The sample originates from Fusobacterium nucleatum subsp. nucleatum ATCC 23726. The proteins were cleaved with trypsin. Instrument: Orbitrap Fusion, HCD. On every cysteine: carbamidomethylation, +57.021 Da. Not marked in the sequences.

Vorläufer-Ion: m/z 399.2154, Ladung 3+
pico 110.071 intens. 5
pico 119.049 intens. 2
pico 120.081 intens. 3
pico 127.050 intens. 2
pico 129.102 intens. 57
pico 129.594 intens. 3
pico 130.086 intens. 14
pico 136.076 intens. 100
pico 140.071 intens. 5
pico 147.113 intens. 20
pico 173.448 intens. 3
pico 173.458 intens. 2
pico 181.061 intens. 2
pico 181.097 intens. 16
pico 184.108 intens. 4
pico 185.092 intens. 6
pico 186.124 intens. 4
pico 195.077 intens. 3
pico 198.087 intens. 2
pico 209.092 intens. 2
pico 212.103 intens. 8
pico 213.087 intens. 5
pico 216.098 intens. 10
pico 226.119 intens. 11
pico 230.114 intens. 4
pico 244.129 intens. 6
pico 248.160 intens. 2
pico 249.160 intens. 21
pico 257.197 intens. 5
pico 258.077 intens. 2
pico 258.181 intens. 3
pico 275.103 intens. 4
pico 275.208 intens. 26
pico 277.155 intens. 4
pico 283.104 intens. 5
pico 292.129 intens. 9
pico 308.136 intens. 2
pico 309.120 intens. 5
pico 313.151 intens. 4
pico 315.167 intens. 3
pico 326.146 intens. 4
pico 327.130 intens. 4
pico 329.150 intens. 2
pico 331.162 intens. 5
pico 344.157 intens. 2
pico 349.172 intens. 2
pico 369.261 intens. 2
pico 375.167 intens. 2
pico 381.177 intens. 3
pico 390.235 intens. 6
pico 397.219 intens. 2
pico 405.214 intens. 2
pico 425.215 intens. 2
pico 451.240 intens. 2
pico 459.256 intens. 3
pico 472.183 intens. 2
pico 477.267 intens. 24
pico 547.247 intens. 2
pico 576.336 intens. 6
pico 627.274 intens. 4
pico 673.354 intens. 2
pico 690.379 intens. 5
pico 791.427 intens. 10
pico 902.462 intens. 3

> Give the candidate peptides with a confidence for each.
LYQTNVSDKK
Conf.: confident, 99%
Other possibilities: none

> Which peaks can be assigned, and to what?
ion	m/z
y1	147.113
y2	275.208
y3	390.235
y4	477.267
y5	576.336
y6	690.379
y7	791.427
b2	277.155
b3	405.214
y1-H2O	129.102
y1-NH3	130.086
y2-H2O	257.197
y2-NH3	258.181
y2-NH3++	129.594
y4-H2O	459.256
y6-NH3	673.354
y8-NH3	902.462
y8-H2O++	451.240
a2	249.160
internal TN-H2O	198.087
internal QT-H2O	212.103
internal TN	216.098
internal QT	230.114
internal DK	244.129
internal YQ	292.129
internal SDK-H2O	313.151
internal TNV	315.167
internal QTN-H2O	326.146
internal SDK	331.162
internal QTN	344.157
imm. Y	136.076

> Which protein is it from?
Uncharacterized protein (HMPREF0397_0060, D5RA25), residues 220 to 229.

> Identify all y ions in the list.
y1, y2, y3, y4, y5, y6 and y7.